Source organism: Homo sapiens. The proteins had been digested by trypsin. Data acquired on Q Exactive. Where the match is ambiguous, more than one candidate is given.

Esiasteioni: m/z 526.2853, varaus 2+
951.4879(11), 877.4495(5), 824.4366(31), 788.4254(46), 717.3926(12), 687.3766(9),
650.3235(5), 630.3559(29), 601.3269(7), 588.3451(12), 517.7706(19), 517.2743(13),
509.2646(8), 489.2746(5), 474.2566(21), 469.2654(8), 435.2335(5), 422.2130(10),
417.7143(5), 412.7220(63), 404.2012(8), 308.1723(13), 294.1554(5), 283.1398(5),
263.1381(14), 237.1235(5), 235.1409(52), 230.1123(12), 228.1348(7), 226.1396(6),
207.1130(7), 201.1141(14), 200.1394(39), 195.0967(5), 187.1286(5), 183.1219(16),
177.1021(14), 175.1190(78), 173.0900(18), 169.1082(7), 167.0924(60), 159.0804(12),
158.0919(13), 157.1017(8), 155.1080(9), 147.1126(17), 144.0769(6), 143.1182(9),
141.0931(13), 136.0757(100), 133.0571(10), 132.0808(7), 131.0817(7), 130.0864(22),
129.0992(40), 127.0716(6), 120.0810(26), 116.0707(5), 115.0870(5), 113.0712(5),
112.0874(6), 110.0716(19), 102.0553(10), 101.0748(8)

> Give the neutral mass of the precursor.
By the relation M = (m/z − 1.00728) × 2, M is 1050.556 Da.

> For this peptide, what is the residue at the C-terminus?
Arginine, i.e. R.

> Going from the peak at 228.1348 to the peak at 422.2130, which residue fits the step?
The separation is 194.0782, consistent with histidine (H) with carbamidomethylation at residue mass 194.0804.

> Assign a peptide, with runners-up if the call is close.
NIH(cam)LNLDR [good]

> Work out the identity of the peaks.
110.0716 -> H immonium, 112.0874 -> R-17 immonium, 158.0919 -> y1-17, 175.1190 -> y1, 200.1394 -> a2, 228.1348 -> b2, 404.2012 -> b3-18, 412.7220 -> y6^2+, 422.2130 -> b3, 469.2654 -> y7^2+, 517.2743 -> y4, 517.7706 -> p-17^2+, 630.3559 -> y5, 824.4366 -> y6, 877.4495 -> b7

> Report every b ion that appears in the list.
b2, b3 and b7.